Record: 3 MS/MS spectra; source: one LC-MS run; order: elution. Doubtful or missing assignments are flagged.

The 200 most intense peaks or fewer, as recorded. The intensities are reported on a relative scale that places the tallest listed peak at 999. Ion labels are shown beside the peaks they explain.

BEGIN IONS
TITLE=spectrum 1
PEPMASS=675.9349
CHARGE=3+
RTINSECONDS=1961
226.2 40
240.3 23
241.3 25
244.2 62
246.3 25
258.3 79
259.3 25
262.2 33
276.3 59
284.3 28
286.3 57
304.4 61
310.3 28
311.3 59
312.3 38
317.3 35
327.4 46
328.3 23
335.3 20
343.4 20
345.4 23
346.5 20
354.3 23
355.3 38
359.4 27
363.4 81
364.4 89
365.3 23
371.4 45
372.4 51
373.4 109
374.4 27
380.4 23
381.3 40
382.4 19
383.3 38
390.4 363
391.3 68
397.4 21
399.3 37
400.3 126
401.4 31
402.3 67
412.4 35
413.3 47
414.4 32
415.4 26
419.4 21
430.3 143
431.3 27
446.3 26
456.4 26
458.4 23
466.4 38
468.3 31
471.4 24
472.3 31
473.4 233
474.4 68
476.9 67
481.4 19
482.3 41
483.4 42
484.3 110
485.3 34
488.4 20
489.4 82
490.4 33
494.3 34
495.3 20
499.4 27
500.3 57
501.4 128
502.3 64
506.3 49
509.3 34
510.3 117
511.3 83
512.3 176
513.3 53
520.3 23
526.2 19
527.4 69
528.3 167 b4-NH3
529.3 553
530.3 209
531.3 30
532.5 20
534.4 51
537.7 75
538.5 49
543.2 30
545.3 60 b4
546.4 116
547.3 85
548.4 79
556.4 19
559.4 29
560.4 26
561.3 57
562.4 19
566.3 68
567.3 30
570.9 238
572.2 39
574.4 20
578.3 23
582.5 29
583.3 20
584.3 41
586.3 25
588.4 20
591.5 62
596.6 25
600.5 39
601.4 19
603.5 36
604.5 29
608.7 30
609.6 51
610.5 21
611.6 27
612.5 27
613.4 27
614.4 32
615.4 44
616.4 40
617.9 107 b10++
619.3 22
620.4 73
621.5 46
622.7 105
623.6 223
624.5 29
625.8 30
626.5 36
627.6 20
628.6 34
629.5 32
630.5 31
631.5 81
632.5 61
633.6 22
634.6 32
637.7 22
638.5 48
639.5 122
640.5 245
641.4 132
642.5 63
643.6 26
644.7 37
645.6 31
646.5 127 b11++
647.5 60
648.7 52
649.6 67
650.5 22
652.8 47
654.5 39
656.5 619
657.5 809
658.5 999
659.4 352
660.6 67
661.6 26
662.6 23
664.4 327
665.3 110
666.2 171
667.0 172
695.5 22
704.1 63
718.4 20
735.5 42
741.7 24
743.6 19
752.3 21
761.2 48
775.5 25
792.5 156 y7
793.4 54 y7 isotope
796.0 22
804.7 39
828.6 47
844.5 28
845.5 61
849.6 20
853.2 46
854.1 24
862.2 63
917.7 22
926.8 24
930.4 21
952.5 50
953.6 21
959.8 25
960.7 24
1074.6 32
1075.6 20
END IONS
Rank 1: KLEC[Propionamide]NGENDC[Carbamidomethyl]GDNSDER - likely

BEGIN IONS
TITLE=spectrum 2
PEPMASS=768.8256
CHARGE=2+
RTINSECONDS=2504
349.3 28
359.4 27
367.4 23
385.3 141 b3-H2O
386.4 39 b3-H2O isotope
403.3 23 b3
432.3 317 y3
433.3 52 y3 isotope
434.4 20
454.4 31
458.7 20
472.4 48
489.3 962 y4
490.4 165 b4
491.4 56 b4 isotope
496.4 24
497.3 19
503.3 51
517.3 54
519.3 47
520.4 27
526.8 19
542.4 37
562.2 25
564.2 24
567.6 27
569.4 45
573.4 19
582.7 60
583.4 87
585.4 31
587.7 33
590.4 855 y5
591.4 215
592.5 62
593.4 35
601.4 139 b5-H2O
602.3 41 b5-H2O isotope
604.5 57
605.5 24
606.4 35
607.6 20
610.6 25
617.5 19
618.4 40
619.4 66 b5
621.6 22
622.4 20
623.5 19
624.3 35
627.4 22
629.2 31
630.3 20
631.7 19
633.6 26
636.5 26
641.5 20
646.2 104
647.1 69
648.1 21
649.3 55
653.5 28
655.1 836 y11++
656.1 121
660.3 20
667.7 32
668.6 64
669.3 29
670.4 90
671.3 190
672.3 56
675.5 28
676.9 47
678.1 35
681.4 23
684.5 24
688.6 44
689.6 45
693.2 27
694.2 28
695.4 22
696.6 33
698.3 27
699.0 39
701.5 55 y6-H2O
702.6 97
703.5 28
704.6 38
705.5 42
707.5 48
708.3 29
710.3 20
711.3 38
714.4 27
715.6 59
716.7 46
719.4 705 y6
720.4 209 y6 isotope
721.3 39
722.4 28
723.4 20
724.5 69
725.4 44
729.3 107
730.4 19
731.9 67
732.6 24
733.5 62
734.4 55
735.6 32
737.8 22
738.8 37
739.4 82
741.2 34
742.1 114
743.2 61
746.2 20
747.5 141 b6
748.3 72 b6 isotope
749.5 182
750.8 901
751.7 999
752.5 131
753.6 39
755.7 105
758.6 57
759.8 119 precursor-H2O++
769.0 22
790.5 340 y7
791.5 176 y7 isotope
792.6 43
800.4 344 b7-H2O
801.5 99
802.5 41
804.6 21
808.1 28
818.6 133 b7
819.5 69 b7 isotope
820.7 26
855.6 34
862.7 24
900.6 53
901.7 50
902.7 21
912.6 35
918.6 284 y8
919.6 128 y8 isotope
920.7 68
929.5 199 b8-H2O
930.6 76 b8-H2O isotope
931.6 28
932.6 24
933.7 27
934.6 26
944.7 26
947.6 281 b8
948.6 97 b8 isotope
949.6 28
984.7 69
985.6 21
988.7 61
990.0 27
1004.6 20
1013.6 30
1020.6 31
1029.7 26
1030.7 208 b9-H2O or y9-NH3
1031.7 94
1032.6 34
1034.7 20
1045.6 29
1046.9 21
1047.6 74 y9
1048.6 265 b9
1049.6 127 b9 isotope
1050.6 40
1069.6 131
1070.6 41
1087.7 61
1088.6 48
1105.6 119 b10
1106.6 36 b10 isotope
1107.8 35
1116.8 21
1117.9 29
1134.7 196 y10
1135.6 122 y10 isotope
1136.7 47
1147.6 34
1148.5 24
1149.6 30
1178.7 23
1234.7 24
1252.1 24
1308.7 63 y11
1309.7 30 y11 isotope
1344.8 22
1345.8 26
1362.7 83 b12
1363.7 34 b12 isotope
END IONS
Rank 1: EVC[Propionamide]SEQAETGPC[Carbamidomethyl]R - probable

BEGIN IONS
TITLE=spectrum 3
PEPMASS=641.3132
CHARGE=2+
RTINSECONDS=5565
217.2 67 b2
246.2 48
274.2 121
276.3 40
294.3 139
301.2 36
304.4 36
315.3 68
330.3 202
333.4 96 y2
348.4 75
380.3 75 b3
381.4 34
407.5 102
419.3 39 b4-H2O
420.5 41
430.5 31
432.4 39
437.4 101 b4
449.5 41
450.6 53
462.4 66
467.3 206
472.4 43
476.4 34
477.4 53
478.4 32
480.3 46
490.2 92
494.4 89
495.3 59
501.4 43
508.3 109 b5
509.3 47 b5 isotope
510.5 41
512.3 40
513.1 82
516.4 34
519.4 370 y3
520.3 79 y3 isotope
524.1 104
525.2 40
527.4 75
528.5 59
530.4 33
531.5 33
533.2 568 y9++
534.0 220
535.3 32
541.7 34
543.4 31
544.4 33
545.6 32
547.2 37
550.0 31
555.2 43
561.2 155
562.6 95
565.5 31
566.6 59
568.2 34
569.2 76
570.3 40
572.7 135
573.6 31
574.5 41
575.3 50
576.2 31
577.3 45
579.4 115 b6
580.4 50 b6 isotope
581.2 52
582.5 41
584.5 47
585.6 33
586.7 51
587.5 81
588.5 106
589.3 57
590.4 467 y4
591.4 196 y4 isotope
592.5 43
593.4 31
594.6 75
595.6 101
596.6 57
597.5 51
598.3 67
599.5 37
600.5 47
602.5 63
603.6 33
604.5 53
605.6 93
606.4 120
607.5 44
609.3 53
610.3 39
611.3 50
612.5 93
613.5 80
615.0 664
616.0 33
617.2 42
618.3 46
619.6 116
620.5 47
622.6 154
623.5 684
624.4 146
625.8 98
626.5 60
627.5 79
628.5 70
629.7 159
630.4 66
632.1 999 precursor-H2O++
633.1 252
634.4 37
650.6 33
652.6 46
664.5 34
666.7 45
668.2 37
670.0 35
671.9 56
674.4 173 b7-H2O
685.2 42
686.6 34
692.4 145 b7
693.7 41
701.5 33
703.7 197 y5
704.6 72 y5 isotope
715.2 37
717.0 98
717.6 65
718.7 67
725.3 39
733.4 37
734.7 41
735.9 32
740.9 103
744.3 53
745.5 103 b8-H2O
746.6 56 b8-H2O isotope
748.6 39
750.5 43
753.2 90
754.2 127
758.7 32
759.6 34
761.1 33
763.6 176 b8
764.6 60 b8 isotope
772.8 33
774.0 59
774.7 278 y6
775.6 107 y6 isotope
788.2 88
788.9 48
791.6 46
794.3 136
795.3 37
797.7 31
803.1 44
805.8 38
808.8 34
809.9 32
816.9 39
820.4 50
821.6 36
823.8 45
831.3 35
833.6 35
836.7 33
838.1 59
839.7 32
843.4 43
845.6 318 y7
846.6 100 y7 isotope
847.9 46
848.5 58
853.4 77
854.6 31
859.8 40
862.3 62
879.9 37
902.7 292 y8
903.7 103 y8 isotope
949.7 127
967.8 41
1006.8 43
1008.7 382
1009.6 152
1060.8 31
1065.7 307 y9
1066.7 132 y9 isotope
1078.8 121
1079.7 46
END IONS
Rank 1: SEYGAALAWE[Carbamidomethyl]K - likely

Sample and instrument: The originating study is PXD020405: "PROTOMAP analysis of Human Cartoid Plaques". Source organism: Homo sapiens. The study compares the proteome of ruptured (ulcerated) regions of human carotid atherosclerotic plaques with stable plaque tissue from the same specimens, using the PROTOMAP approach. Sample conditions: material: carotid atherosclerotic plaque tissue; clinical group: carotid atherosclerosis; method: SDS-PAGE in-gel tryptic digest, label-free LC-MS/MS; fraction: gel band 4. Protein digestion was performed with trypsin. MS2 fragmentation method: CID. Fragments were measured at unit resolution, so match them within 0.5 m/z.